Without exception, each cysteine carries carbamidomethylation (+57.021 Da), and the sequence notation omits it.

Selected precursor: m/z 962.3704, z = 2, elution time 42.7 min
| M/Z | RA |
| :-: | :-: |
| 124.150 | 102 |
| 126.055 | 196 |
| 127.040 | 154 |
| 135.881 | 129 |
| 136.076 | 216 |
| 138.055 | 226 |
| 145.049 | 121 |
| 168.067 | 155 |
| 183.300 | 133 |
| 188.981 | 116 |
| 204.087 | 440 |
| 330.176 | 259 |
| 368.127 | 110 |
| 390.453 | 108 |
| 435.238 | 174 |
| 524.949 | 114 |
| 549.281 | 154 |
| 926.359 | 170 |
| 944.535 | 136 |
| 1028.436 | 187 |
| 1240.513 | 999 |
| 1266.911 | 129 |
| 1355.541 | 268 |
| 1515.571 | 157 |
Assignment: YSGTCDPDGCDFNPYR
Conf.: high
Modifications: only the fixed ones; Formula: C80H110N22O30S2; Precursor error: +3.3 ppm; Explained intensity: 44%; Cleavages seen: 6 of 15; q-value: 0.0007; Protein: Glucanase (AO090001000348, Q2UNI8); Location: 278-293; Taxon: Aspergillus oryzae
Peak assignments: 136.076 [imm. Y], 435.238 [y3], 549.281 [y4], 1028.436 [y8], 1240.513 [y10], 1355.541 [y11], 1515.571 [y12]

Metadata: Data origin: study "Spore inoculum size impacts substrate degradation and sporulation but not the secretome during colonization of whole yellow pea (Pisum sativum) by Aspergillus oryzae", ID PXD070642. Species in the dataset: Lathyrus oleraceus and Aspergillus oryzae RIB40. Sample details: material: aqueous extract of colonized pea; time: 7 days; medium: whole yellow pea (solid-state fermentation). Proteins were cut into peptides with trypsin. Instrument: Orbitrap Exploris 480.